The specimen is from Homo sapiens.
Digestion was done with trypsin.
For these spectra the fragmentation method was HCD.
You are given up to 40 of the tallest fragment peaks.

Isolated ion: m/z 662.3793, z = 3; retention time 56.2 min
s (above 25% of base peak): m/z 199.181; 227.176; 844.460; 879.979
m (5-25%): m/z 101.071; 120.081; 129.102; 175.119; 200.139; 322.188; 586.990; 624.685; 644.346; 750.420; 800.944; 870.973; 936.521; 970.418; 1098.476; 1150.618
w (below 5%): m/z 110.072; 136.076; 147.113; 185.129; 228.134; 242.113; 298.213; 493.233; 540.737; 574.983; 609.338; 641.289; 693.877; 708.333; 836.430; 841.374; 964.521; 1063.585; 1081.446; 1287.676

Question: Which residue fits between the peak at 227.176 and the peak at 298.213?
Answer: A residue mass of 71.037, that of alanine (A), matches the observed gap of 71.037.

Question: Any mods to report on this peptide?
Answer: No, none to report.

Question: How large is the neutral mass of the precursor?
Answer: It comes to 1984.116 Da, via (m/z − 1.00728) × 3.

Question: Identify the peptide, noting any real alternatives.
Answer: LLASTLVHSVKKEQEFR [secure, 99%]

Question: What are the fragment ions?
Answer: y1 (175.119) | y2 (322.188) | y5 (708.333) | y6 (836.430) | y7 (964.521) | y8 (1063.585) | y9 (1150.618) | y10 (1287.676) | y10 2+ (644.346) | y11 2+ (693.877) | y12 2+ (750.420) | y13 2+ (800.944) | y14 2+ (844.460) | y15 2+ (879.979) | y15 3+ (586.990) | y16 2+ (936.521) | y16 3+ (624.685) | b2 (227.176) | b3 (298.213) | y15-H2O 2+ (870.973) | a2 (199.181) | int LA (185.129) | Imm-Q (101.071) | Imm-H (110.072) | Imm-F (120.081)